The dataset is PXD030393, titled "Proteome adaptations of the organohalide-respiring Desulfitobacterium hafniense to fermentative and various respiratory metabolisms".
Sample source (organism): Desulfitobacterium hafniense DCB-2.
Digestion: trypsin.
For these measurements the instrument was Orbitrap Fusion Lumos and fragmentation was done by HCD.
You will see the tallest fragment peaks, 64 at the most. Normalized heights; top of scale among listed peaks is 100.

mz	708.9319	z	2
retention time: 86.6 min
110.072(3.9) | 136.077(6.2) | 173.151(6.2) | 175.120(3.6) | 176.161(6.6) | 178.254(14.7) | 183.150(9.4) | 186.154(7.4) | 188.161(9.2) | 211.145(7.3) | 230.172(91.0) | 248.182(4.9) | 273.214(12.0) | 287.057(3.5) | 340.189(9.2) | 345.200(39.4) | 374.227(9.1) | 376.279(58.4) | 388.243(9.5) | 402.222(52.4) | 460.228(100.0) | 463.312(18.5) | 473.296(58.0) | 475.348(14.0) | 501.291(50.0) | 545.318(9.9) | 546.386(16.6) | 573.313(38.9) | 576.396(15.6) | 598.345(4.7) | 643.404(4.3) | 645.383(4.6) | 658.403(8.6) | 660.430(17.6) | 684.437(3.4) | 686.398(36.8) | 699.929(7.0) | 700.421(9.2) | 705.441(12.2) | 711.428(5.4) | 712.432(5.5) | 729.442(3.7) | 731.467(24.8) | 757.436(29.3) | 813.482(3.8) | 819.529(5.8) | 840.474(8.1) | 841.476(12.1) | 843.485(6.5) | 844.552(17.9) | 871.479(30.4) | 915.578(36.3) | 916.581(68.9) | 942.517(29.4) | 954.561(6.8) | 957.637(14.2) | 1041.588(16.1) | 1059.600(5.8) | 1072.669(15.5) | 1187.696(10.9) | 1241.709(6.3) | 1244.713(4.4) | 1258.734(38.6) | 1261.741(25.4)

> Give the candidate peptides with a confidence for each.
[TMT6plex]-DDILANAVK[TMT6plex]
Confidence: confident

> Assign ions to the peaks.
376.28 is y1, 475.35 is y2, 546.39 is y3, 660.43 is y4, 731.47 is y5, 844.55 is y6, 957.64 is y7, 1072.67 is y8, 345.20 is b1, 460.23 is b2, 573.31 is b3, 686.40 is b4, 757.44 is b5, 871.48 is b6, 942.52 is b7, 1041.59 is b8, 643.40 is y4-17, 545.32 is a3, 658.40 is a4, 729.44 is a5, 843.49 is a6, 699.93 is precursor-18^2, 700.42 is precursor-17^2, 230.17 is cleaved tag

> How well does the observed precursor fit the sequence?
Error +7.2 ppm vs. calculated m/z 708.9268.

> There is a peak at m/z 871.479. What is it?
Identity of m/z 871.479: b6 - the first 6 residues (DDILAN), charge 1+.